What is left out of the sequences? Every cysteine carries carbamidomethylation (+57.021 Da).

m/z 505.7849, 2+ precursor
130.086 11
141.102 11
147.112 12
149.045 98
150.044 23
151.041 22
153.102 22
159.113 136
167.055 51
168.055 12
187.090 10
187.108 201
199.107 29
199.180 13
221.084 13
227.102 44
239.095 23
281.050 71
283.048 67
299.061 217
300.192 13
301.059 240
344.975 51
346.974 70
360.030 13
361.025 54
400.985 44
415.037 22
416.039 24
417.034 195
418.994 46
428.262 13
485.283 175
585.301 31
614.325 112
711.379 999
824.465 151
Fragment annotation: 428.262 [y4], 485.283 [y5], 614.325 [y6], 711.379 [y7], 824.465 [y8], 187.108 [b2], 300.192 [b3], 159.113 [a2], 199.107 [int PE-CO], 227.102 [int PE]
Matches:
* SVLPEGPVGR	high
Mods: none; Molecular formula: C44H75N13O14; Precursor mass error: -0.4 ppm; Intensity explained: 56%; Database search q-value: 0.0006; Order not fixed by the main ion series: S1-V2, P7-R10

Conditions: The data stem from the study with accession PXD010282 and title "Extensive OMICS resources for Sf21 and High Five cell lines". Organisms in this study: Spodoptera frugiperda and Trichoplusia ni. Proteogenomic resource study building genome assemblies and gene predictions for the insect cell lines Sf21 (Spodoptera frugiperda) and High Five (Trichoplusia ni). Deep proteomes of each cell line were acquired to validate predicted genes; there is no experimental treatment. The sample: strain: High Five; material: cells; extract: tryptic peptides, high pH reversed-phase prefractionated; method: MaxQuant Andromeda peak list, HCD FTMS. Digestion of the proteins employed trypsin. These are deconvoluted peaks, so an ion of higher charge, the precursor included, can appear at its 1+ m/z.